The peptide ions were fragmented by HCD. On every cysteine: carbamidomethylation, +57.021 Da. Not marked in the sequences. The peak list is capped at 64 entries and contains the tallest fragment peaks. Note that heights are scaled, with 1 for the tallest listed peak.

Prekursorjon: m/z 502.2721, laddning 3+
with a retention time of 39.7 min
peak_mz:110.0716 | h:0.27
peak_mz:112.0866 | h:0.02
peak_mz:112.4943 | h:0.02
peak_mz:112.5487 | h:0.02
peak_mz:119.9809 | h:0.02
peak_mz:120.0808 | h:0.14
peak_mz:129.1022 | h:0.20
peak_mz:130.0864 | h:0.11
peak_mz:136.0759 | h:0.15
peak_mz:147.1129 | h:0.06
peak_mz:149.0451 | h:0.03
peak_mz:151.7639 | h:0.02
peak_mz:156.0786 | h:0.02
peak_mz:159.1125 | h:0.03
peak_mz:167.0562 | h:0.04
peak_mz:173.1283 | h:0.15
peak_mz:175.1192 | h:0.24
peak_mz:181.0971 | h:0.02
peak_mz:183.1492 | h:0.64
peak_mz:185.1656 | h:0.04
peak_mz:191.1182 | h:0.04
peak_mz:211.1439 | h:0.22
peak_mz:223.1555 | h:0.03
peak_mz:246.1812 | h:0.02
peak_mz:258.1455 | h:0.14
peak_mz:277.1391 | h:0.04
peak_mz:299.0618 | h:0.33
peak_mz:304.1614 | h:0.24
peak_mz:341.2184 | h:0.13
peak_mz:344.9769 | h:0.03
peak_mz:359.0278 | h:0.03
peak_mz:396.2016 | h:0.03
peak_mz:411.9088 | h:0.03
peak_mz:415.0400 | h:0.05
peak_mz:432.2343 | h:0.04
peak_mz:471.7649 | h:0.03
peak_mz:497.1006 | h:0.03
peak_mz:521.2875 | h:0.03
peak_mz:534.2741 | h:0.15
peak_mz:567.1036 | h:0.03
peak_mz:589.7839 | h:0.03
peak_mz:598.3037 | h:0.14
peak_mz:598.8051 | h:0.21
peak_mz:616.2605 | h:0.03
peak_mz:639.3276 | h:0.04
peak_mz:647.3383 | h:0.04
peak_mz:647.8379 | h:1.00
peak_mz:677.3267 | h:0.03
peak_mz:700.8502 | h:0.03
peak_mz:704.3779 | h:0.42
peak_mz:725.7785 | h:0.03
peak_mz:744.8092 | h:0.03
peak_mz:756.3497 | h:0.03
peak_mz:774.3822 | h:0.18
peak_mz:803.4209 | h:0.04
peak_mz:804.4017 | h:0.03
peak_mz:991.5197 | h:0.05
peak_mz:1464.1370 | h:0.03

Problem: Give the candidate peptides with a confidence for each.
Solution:
1) PIVQHRPMLEER	0.99

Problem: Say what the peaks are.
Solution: {"175.1192": "y1", "304.1614": "y2", "677.3267": "y5", "774.3822": "y6", "534.2741": "y8 2+", "598.3037": "y9 2+", "647.8379": "y10 2+", "704.3779": "y11 2+", "211.1439": "b2", "639.3276": "y10-NH3 2+", "183.1492": "a2", "341.2184": "internal IVQ", "110.0716": "imm(H)", "112.0866": "imm(R-NH3)", "598.8051": "y9 2+ isotope"}

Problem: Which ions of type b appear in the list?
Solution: b2.

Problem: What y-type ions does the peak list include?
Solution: y1, y2, y5, y6, y8, y9, y10 and y11.